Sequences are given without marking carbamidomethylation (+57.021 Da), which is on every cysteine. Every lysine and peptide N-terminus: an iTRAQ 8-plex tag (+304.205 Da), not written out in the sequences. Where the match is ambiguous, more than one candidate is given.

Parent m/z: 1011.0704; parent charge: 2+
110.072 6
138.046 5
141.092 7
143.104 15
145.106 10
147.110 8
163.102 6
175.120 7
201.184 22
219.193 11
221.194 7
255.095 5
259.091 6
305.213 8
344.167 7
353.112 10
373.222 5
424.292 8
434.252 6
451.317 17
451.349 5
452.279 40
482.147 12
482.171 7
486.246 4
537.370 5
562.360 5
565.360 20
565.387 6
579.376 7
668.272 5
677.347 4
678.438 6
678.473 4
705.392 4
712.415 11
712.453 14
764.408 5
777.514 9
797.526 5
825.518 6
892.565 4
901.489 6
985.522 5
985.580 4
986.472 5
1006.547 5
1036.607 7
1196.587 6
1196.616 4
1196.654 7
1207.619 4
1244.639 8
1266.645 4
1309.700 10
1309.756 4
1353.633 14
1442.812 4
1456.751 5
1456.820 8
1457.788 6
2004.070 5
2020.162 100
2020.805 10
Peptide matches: {"FLFICGSDVVQK": 0.99}
Modifications: only the fixed ones; Molecular formula: C79[13C]14H149N21[15N]2O24S; Error: -0.7 ppm; Explained intensity: 28%; Cleavages seen: 9 of 11; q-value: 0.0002; Precursor neutral mass: 2020.126 Da; Order taken from the database: G6-D8
Peaks accounted for:
305.213 whole tag
424.292 a1
451.317 y1
452.279 b1
537.370 a2
562.360 y2-NH3
565.360 b2
579.376 y2
678.438 y3
777.514 y4
825.518 b4
1036.607 y7
1196.616 y8
1244.639 b8
1309.700 y9
1456.751 y10

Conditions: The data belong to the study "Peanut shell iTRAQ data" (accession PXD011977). The sample derives from Arachis hypogaea. Sample conditions: run type: fraction series; material: shell; extract: high-pH reversed-phase peptide fraction; itraq channels: mixed treatment conditions. The proteins were cleaved with trypsin. For these measurements the instrument was TripleTOF 5600.